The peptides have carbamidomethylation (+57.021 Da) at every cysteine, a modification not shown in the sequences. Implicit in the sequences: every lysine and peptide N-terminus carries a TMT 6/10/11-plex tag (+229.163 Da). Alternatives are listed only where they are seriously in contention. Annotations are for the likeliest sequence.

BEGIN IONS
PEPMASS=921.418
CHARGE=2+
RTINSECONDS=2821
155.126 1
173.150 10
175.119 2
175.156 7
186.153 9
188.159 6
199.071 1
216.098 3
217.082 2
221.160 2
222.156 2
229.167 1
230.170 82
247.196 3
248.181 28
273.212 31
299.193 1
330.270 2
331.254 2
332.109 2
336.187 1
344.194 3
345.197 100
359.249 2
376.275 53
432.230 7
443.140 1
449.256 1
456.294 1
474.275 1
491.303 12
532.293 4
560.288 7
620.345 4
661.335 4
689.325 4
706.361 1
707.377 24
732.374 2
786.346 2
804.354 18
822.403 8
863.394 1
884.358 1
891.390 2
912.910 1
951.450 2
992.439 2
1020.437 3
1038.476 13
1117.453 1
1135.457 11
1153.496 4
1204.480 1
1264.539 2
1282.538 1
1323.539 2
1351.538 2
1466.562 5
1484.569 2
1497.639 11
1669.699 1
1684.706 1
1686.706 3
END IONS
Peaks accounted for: 199.071 is internal SE-H2O, 216.098 is internal SQ, 217.082 is internal SE, 230.170 is intact tag, 332.109 is internal EDS, 345.197 is b1, 359.249 is y1-NH3, 376.275 is y1, 432.230 is b2, 474.275 is y2-NH3, 491.303 is y2, 532.293 is a3, 560.288 is b3, 620.345 is y3, 661.335 is a4, 689.325 is b4, 707.377 is y4, 786.346 is b5-H2O, 804.354 is b5, 822.403 is y5, 863.394 is a6, 891.390 is b6, 912.910 is parent-NH3^2, 951.450 is y6, 992.439 is a7, 1020.437 is b7, 1038.476 is y7, 1117.453 is b8-H2O, 1135.457 is b8, 1153.496 is y8, 1204.480 is b9-H2O, 1264.539 is y9-H2O, 1282.538 is y9, 1323.539 is a10, 1351.538 is b10, 1466.562 is b11, 1497.639 is y11
Suggested sequence: N[+0.9840]SQEDSEDSEDK
Confidence in the match: near certain
Alternatives: none found
Mods: deamidation on N1
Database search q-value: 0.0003
Protein match: Nuclear ubiquitous casein and cyclin-dependent kinase substrate 1 (NUCKS1, Q9H1E3)
Protein positions: 53-64
Species: Homo sapiens
Measured neutral mass: 1840.821 Da

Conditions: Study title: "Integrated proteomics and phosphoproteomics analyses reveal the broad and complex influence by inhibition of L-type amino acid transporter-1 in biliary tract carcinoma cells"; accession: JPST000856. The sample analysed here came from Homo sapiens. Sample conditions: strain: KKU-055; material: biliary tract cancer cells; extract: whole proteome. Proteolytic enzyme: trypsin. Spectrometer: Q Exactive.